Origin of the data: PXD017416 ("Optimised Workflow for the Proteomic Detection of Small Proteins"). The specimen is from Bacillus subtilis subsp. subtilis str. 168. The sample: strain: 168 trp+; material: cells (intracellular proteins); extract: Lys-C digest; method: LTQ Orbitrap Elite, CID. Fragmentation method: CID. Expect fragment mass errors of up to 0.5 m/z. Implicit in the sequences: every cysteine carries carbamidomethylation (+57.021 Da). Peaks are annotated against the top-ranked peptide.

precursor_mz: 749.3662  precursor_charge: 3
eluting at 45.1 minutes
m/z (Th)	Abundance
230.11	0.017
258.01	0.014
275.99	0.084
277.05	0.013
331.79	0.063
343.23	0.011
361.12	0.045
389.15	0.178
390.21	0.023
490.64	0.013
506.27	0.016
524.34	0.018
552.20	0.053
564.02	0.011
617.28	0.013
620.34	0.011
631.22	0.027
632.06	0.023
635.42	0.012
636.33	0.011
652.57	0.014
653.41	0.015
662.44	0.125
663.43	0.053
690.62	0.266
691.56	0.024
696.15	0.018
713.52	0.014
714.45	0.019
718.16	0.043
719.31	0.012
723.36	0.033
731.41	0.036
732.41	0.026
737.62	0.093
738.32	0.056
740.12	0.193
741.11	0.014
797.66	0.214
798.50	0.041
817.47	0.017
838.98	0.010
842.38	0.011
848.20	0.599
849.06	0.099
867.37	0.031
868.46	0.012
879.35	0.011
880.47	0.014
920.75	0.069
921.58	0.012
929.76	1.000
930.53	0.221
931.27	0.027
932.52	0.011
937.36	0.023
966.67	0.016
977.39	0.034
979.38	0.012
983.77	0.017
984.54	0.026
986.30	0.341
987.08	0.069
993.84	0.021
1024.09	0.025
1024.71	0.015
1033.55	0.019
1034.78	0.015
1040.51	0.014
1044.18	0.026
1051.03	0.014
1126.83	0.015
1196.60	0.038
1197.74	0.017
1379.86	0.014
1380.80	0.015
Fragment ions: 929.76 [y16²⁺]; 848.20 [y15²⁺]; 986.30 [y17²⁺]; 690.62 [y12²⁺]; 797.66 [y14²⁺]; 740.12 [y13²⁺]; 389.15 [b3]; 662.44 [y5]; 275.99 [b2]; 331.79 [y5²⁺]; 552.20 [b4]; 663.43 [y5 13C]; 361.12 [a3]; 867.37 [b7]; 390.21 [b3 13C]; 868.46 [b7 13C]
Candidate peptides: {"CDIYTDVPGVFTTDPRYVK": 0.99}
Modifications: only the fixed ones | Elemental formula: C101H152N24O32S | Calculated monoisotopic mass: 2245.0725 Da | Precursor mass error: +1.9 ppm | Explained intensity: 67% | Bonds covered: 7 of 18 | Source protein: Aspartokinase 2 (lysC, P08495) | Taxon: Bacillus subtilis | Observed mass: 2245.077 Da